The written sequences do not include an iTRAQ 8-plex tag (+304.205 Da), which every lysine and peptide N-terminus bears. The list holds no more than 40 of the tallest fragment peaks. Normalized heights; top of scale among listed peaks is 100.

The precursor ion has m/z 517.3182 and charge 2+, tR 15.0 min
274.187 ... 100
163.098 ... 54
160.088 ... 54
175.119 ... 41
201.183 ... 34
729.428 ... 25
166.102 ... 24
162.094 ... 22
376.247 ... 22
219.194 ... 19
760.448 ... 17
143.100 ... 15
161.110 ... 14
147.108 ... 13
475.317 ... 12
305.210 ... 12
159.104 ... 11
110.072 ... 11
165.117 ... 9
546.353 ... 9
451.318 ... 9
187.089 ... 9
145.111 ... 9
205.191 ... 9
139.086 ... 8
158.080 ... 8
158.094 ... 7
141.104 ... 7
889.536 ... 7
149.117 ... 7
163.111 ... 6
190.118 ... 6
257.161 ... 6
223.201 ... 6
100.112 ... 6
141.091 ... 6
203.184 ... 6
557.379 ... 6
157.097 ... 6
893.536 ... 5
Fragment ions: y1 at 175.119 | y2 at 274.187 | b1 at 376.247 | b2 at 475.317 | b3 at 546.353 | b5 at 760.448 | y1-NH3 at 158.094 | y2-NH3 at 257.161 | intact tag at 305.210
Shortlist: {"AVAVDVR": "very strong, 98%"}
Mods: only the fixed ones; Formula: C38[13C]7H80N13[15N]O13; Calculated monoisotopic mass: 1032.6234 Da; Mass error: -1.5 ppm; Share of listed intensity explained: 34%; Backbone bonds with an ion: 5 of 6; Protein match: Low density lipoprotein receptor-related protein 1Aa (A0A3Q1GW65); Neutral mass: 1032.622 Da

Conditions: Source organism: Acanthochromis polyacanthus. The sample: material: whole brain; time: juvenile, 5 weeks old; extract: protein, tryptic peptides, SCX fractionated; mixed channels: control and elevated CO2 (short-term, long-term, inter-generational) for sensitive and tolerant parental phenotypes. Proteins were digested with trypsin. Data acquired on Q Exactive HF.